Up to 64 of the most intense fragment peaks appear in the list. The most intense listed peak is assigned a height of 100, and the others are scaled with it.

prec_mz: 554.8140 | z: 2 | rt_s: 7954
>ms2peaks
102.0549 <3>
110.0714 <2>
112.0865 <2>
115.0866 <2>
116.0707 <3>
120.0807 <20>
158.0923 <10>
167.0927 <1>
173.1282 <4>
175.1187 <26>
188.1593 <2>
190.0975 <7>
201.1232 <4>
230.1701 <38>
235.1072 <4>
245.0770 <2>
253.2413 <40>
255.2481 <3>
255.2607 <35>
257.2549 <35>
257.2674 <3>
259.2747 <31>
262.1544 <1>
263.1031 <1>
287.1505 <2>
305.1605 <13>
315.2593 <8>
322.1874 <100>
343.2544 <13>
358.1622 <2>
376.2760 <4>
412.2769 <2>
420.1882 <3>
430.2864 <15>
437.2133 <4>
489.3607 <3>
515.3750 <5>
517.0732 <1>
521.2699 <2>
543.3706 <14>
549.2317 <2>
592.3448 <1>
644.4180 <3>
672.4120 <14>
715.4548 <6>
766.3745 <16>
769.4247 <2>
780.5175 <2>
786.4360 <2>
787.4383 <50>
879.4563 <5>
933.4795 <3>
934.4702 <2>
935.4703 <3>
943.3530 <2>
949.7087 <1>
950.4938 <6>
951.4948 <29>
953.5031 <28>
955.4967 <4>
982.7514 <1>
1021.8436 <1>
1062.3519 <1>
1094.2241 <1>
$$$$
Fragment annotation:
mz,ion
102.0549,imm(E)
112.0865,imm(R-17)
120.0807,imm(F)
158.0923,y1-17
173.1282,SL-28 internal
175.1187,y1
201.1232,SL internal
230.1701,intact tag
235.1072,DF-28 internal
245.0770,ED internal
263.1031,DF internal
305.1605,y2-17
315.2593,a1
322.1874,y2
343.2544,b1
358.1622,LED internal
412.2769,b2-18
420.1882,y3-17
430.2864,b2
437.2133,y3
515.3750,a3
543.3706,b3
549.2317,y4-17
644.4180,a4
672.4120,b4
766.3745,y6
769.4247,b5-18
787.4383,b5
Plausible peptides:
- (+229.16)-ISLEDFR: 0.98
Calculated mass: 1107.6127 Da | Error: +0.7 ppm | Intensity explained: 58% | Bond coverage: 6 of 6 | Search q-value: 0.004

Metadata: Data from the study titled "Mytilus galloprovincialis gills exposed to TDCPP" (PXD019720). Taxon: Mytilus galloprovincialis. Experimental condition: run type: fraction series; material: gills; mixed conditions: control, solvent control (acetone) and TDCPP 10 µg/L at 7 and 28 days; extract: high pH reversed-phase peptide fraction; fraction: fraction 4. The digest was prepared with trypsin. For these measurements the instrument was LTQ Orbitrap Elite.